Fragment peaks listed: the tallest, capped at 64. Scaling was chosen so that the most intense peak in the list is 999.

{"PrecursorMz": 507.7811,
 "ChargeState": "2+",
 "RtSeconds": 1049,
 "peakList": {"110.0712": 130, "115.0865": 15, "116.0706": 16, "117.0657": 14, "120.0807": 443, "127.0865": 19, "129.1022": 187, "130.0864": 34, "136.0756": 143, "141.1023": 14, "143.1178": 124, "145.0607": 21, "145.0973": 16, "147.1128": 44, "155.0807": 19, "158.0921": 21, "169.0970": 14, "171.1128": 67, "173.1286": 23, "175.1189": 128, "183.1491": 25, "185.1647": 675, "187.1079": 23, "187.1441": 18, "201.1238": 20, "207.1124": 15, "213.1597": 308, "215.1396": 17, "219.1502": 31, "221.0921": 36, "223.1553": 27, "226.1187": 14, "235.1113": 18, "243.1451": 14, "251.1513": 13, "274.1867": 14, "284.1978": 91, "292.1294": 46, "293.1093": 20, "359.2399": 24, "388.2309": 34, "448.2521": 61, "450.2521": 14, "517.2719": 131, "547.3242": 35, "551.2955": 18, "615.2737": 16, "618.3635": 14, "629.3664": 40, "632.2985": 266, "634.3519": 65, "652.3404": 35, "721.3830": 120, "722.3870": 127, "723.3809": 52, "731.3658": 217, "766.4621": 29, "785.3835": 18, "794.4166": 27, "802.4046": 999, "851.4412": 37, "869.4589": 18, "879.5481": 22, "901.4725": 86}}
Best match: LVAVDENVR (prob. 99%)
Mods: none
Formula: C43H75N13O15
Calculated monoisotopic mass: 1013.5506 Da
Protein match: Platelet-derived growth factor C (Pdgfc, Q8CI19)
Protein positions: 77-85
Organism: Mus musculus
Precursor neutral mass: 1013.548 Da
Order not shown by the fragments: none
Assigned peaks: 143.1178 -> internal-VA-CO; 158.0921 -> y1-NH3; 171.1128 -> internal-VA; 175.1189 -> y1; 185.1647 -> a2; 213.1597 -> b2; 274.1867 -> y2; 284.1978 -> b3; 388.2309 -> y3; 517.2719 -> y4; 615.2737 -> y5-NH3; 632.2985 -> y5; 731.3658 -> y6; 785.3835 -> y7-NH3; 802.4046 -> y7; 901.4725 -> y8

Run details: The sample under study is from Mus musculus. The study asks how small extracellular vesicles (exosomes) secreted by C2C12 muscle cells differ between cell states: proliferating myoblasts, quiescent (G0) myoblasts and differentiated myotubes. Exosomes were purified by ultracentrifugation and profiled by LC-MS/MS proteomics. Experimental condition: strain: C2C12A2 myoblast subclone; material: small extracellular vesicles (exosomes) from culture supernatant; extract: ultracentrifugation exosome pellet, SDS-PAGE in-gel trypsin digest. Protein digestion was performed with trypsin. Tandem mass spectra were obtained on Orbitrap Exploris 240 by means of HCD fragmentation.